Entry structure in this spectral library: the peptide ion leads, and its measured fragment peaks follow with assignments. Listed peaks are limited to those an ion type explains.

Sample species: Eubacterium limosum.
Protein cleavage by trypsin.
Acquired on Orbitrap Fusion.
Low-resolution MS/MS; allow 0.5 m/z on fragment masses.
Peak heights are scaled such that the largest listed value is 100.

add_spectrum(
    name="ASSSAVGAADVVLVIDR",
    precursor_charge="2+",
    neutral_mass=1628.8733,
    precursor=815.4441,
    ions={290.16: (10, "y(2)"), 403.27: (44, "y(3)"), 485.33: (11, "b(6)-H2O or y(4)-NH3"), 502.37: (52, "y(4)"), 560.30: (6, "b(7)"), 613.37: (12, "b(8)-H2O"), 615.44: (37, "y(5)"), 616.42: (6, "y(5) 13C"), 631.42: (12, "b(8)"), 702.47: (14, "b(9)"), 714.50: (24, "y(6)"), 715.43: (7, "y(6) 13C"), 806.35: (20, "precursor-H2O++"), 916.45: (18, "b(11)"), 928.64: (39, "y(8)"), 929.51: (18, "y(8) 13C"), 997.56: (13, "b(12)-H2O"), 999.59: (59, "y(9)"), 1000.68: (16, "y(9) 13C"), 1015.56: (21, "b(12)"), 1016.59: (7, "b(12) 13C"), 1070.61: (17, "y(10)"), 1071.59: (14, "y(10) 13C"), 1110.70: (11, "y(11)-NH3 or b(13)-H2O"), 1127.75: (100, "y(11)"), 1209.70: (16, "b(14)-H2O or y(12)-NH3"), 1226.74: (33, "y(12)"), 1227.75: (44, "b(14)"), 1228.59: (14, "b(14) 13C"), 1322.75: (5, "b(15)-H2O"), 1340.86: (16, "b(15)"), 1341.78: (6, "b(15) 13C")}
)
Match probability: 0.99

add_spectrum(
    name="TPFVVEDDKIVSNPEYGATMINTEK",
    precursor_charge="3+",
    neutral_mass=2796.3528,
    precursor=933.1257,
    ions={445.29: (11, "b(4)"), 491.46: (22, "y(4)"), 604.45: (19, "y(5)"), 665.95: (10, "b(12)++"), 677.53: (68, "y(12)++"), 723.04: (13, "b(13)++"), 734.38: (9, "y(13)++"), 735.51: (28, "y(6)"), 736.57: (11, "y(6) 13C"), 778.21: (11, "y(14)++"), 788.49: (16, "b(7)"), 836.39: (64, "y(7)"), 837.40: (20, "y(7) 13C"), 903.38: (10, "b(8)"), 907.55: (32, "y(8)"), 917.46: (34, "b(16)++"), 946.39: (24, "b(17)++ or y(9)-H2O"), 964.48: (100, "y(9)"), 965.58: (42, "y(9) 13C"), 981.62: (14, "b(18)++"), 1005.72: (17, "y(18)++"), 1127.60: (55, "y(10)"), 1154.28: (36, "b(21)++"), 1177.24: (50, "y(21)++"), 1226.57: (16, "y(22)++ or b(11)-NH3"), 1243.66: (28, "b(11)"), 1244.67: (17, "b(11) 13C"), 1353.71: (64, "y(12)"), 1354.68: (30, "y(12) 13C"), 1444.81: (38, "b(13)"), 1445.78: (21, "b(13) 13C")}
)
Match probability: 0.99

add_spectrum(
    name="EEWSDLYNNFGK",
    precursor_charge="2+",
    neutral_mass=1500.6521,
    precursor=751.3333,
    ions={241.09: (5, "b(2)-H2O"), 259.10: (7, "b(2)"), 351.16: (17, "y(3)"), 427.13: (37, "b(3)-H2O"), 465.22: (24, "y(4)"), 514.18: (15, "b(4)-H2O"), 532.26: (6, "b(4)"), 579.31: (100, "y(5)"), 580.30: (30, "y(5) 13C"), 622.44: (74, "y(10)++"), 629.19: (44, "b(5)-H2O"), 630.23: (17, "b(5)-H2O 13C"), 647.16: (9, "b(5)"), 724.39: (13, "y(6)-H2O"), 725.31: (26, "y(6)-NH3"), 760.26: (13, "b(6)"), 855.38: (43, "y(7)"), 856.36: (18, "y(7) 13C"), 905.31: (41, "b(7)-H2O"), 906.36: (13, "b(7)-H2O 13C"), 923.30: (19, "b(7)"), 924.38: (11, "b(7) 13C"), 970.39: (47, "y(8)"), 971.42: (20, "y(8) 13C"), 1037.41: (5, "b(8)"), 1040.43: (9, "y(9)-NH3"), 1057.41: (58, "y(9)"), 1058.39: (26, "y(9) 13C"), 1133.38: (9, "b(9)-H2O"), 1151.33: (5, "b(9)"), 1243.49: (32, "y(10)"), 1244.48: (19, "y(10) 13C"), 1280.41: (22, "b(10)-H2O"), 1298.44: (16, "b(10)"), 1299.43: (7, "b(10) 13C")}
)
Match probability: 0.99